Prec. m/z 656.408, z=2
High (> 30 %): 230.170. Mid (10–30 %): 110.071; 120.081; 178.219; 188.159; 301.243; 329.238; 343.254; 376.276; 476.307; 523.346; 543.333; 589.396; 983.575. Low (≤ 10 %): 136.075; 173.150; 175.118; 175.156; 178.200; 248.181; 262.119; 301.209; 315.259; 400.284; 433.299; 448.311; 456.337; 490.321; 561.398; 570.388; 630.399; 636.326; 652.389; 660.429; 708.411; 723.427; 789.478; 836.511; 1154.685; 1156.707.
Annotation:
120.081 Imm-F
230.170 intact tag
301.243 a1
329.238 b1
376.276 y1
448.311 a2
476.307 b2
523.346 y2
561.398 a3
589.396 b3
652.389 y3
660.429 b4
723.427 y4
789.478 b5
836.511 y5
983.575 y6
Suggested sequence: (tmt)-VFLAEFK(tmt)
Estimated confidence: 99%
Molecular formula: C59[13C]8H104N10[15N]2O14
Theoretical neutral mass: 1310.8004 Da
Bonds covered: 6 of 6
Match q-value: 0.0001
Protein match: Protein kinase C theta type (Prkcq, Q02111)
Protein positions: 394-400
Species: Mus musculus
Stretches of unproven order: none

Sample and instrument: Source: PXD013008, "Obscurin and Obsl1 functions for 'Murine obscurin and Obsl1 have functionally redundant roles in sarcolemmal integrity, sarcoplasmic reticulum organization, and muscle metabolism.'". The specimen is from Mus musculus. Peptides were generated by digestion with trypsin. How were the spectra acquired? On LTQ Orbitrap Elite, using HCD.